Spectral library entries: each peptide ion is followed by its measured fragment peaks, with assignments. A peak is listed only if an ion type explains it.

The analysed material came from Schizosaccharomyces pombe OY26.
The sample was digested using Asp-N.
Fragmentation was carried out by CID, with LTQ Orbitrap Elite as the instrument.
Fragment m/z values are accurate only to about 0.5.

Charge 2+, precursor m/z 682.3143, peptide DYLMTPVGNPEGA
251.2;61 "a2"
279.1;94 "b2"
373.1;75 "y4"
392.3;211 "b3"
487.3;73 "y5"
523.2;179 "b4"
606.2;82 "b5-H2O"
624.3;187 "b5"
740.4;585 "y8"
820.3;231 "b7"
841.5;999 "y9"
972.4;87 "y10"
973.5;96 "b9-H2O"
1217.6;79 "b11"
Match confidence: 99%

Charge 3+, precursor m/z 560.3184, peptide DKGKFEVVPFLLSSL
219.0;38 "y2"
306.2;56 "y3"
419.2;50 "y4"
452.2;81 "b8(2+)"
458.8;180 "b12(3+)"
500.9;88 "b9(2+)"
532.2;32 "y5"
630.8;431 "b11(2+)"
687.5;999 "b12(2+)"
722.1;196 "b13-H2O(2+)"
731.0;365 "b13(2+)"
765.5;314 "b14-H2O(2+)"
774.6;304 "b14(2+)"
776.5;51 "y7"
804.3;25 "b7"
903.4;58 "b8"
Match confidence: 98%

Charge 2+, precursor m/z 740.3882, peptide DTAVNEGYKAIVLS
270.3;61 "b3-H2O"
300.3;64 "y3-H2O"
318.2;66 "y3"
582.1;484 "b11(2+)"
630.5;196 "y6"
631.4;999 "b12(2+)"
674.1;97 "y13-H2O(2+)"
687.9;640 "b13(2+)"
832.3;101 "b8-H2O"
850.5;217 "y8 or b8"
978.4;57 "b9"
1049.6;171 "b10"
1093.5;137 "y10"
1162.6;616 "b11"
1163.6;158 "b11 13C"
1261.7;555 "b12"
1262.6;202 "b12 13C"
Match confidence: 99%

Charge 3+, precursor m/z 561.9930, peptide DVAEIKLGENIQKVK
187.0;94 "a2"
215.1;46 "b2"
229.1;28 "y2-NH3"
490.7;83 "y13(3+)"
502.3;24 "y4"
579.0;39 "y10(2+)"
635.6;192 "y11(2+)"
699.8;113 "y12(2+)"
735.6;999 "y13(2+)"
Match confidence: 99%